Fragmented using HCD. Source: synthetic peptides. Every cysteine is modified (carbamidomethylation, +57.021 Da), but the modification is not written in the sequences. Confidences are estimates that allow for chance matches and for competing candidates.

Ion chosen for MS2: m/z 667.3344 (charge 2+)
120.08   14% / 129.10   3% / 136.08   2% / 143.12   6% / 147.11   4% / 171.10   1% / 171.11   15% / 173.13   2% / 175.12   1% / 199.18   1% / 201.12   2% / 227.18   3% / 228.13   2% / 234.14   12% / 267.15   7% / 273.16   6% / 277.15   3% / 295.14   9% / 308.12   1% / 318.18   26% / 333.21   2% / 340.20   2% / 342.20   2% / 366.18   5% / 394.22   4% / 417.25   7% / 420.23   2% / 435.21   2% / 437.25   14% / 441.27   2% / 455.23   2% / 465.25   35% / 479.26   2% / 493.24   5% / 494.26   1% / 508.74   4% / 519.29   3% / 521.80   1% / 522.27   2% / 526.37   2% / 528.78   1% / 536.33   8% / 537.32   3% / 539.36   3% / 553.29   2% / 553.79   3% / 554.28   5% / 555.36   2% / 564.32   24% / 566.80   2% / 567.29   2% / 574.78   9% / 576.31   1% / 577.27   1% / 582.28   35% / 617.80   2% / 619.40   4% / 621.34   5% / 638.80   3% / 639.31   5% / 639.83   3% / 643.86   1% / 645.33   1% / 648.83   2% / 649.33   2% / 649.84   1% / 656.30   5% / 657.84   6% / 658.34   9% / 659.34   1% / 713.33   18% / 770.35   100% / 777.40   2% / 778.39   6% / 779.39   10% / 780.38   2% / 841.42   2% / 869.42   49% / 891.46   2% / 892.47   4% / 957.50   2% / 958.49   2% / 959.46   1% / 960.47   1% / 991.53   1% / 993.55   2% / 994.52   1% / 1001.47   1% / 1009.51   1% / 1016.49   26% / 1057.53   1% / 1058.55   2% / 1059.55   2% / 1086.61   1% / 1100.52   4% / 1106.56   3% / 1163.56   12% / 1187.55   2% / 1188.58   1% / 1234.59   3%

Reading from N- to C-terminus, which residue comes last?
The residue is lysine (K).

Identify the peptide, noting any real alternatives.
VAFFVGGYCVSK
Match probability: 99%
Could also be: none in contention

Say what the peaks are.
y1 +K (147.11) | y2 +S (234.14) | y3 +V (333.21) | y5 +YC (656.30) | y6 +G (713.33) | y7 +G (770.35) | y8 +V (869.42) | y8^2 (435.21) | y9 +F (1016.49) | y9^2 (508.74) | y10 +F (1163.56) | y10^2 (582.28) | y11 +A (1234.59) | y11^2 (617.80) | b2 +VA (171.11) | b3 +F (318.18) | b4 +F (465.25) | b5 +V (564.32) | b6 +G (621.34) | b8 +GY (841.42) | b10 +CV (1100.52) | b11 +S (1187.55) | y1-H2O (129.10) | a2 (143.12) | a4 (437.25) | a5 (536.33) | int. FF-CO (267.15) | int. FF (295.14) | int. AFF (366.18) | imm. F (120.08) | imm. Y (136.08)

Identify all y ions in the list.
y1, y2, y3, y5, y6, y7, y8, y9, y10 and y11.

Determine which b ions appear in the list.
b2, b3, b4, b5, b6, b8, b10 and b11.

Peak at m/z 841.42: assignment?
Ion b8 is the peak at m/z 841.42: the first 8 residues (VAFFVGGY), charge 1+.